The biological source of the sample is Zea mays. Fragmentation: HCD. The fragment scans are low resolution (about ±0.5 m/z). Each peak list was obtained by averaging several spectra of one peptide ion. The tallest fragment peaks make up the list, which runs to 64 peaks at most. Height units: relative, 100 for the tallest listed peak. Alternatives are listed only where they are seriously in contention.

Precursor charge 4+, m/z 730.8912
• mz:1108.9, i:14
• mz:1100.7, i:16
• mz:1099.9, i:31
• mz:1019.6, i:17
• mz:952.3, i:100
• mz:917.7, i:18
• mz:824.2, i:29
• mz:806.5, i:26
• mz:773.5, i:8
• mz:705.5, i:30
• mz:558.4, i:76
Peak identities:
  558.4 y6+
  705.5 y7+
  806.5 y8+
  824.2 b17++
  917.7 y28+++
  952.3 b20++
  1099.9 b23-H2O++
  1108.9 b23++
ID: VAVVGGSHGGFLTTHLIGQAPDTFVAAAAR
ID confidence: about even